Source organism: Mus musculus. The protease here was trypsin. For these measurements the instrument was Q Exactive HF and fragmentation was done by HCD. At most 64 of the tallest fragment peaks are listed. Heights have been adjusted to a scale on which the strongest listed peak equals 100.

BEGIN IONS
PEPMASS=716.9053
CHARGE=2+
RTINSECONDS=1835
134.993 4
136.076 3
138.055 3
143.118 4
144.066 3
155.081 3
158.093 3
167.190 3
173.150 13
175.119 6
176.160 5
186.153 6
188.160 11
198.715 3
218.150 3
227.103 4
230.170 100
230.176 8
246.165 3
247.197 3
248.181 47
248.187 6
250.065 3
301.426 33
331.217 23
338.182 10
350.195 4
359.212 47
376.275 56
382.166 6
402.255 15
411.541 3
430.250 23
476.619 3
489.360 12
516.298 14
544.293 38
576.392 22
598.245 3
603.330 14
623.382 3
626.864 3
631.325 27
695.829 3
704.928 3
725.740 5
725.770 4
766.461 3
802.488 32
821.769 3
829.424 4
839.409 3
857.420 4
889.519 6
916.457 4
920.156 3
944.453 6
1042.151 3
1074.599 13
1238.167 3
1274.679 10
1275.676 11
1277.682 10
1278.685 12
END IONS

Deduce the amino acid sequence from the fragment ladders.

The precursor has m/z 716.9053 and charge 2+, which gives a neutral mass of 1431.796 Da.

y series, C-terminal end first, starting from the mass of water plus a proton (19.018):
y1 376.275: +357.257 = K(+229.16)
y2 489.360: +113.085 = L/I
y3 576.392: +87.032 = S
y5 802.488: +226.096 = a gap that could be E + P
y6 889.519: +87.031 = S
y8 1074.599: +185.080 = a gap that could be A + N, or G + Q
From the final y ion to the whole peptide (MH+): 358.20 = E with the terminal +229.16

Starting from a proton (1.007), the b series reads from the N-terminus:
b1 359.212: +358.205 = E with the terminal +229.16
b2 430.250: +71.038 = A
b3 544.293: +114.043 = N
b4 631.325: +87.032 = S
b6 857.420: +226.095 = a gap that could be E + P
b7 944.453: +87.033 = S
From: last b ion; to: whole peptide (MH+ - H2O); difference: 470.34 = a gap that could be K(+229.16) + L/I

Partial sequence: (tmt)-EANS[226.095]SLK(tmt). L stands for leucine or isoleucine, which have the same mass.

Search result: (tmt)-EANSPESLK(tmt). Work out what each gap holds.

- PE: calculated 226.095, observed 226.095
Whole peptide: calculated 1431.798 Da, measured 1431.796.

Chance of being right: 99%
Identified fragments: 227.103 = internal-PE, 230.170 = intact tag, 331.217 = a1, 359.212 = b1, 376.275 = y1, 402.255 = a2, 430.250 = b2, 489.360 = y2, 516.298 = a3, 544.293 = b3, 576.392 = y3, 603.330 = a4, 631.325 = b4, 802.488 = y5, 829.424 = a6, 839.409 = b6-H2O, 857.420 = b6, 889.519 = y6, 916.457 = a7, 944.453 = b7, 1074.599 = y8